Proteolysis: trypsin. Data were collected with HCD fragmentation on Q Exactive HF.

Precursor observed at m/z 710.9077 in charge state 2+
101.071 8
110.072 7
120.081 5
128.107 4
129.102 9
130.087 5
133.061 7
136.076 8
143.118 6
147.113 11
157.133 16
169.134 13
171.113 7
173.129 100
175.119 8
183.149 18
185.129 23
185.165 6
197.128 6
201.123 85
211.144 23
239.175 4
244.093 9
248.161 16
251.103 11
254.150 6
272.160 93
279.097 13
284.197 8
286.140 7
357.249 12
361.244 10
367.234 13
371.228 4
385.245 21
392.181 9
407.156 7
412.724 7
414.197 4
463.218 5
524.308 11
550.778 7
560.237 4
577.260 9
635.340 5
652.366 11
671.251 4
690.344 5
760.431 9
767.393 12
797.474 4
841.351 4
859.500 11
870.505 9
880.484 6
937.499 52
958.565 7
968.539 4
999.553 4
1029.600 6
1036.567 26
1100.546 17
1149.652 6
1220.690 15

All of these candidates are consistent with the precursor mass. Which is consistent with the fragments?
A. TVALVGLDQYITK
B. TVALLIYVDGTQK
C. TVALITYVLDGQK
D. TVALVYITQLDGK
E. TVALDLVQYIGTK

The answer is A.

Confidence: 99%
Fragment matches: 173.129 a2 | 272.160 b3 | 201.123 b2 | 937.499 y8 | 1036.567 y9 | 185.129 internal-AL | 385.245 b4 | 248.161 y2 | 157.133 internal-AL-CO | 1220.690 y11 | 367.234 b4-H2O | 767.393 y6 | 357.249 a4 | 652.366 y5 | 524.308 y4 | 147.113 y1 | 361.244 y3 | 129.102 y1-H2O | 244.093 internal-DQ | 136.076 imm Y | 284.197 internal-VAL | 101.071 imm Q | 171.113 internal-VA | 407.156 internal-DQY | 286.140 internal-GLD | 880.484 y7 | 1149.652 y10 | 143.118 internal-VA-CO | 254.150 b3-H2O | 635.340 y5-NH3 | 130.087 y1-NH3 | 414.197 internal-GLDQ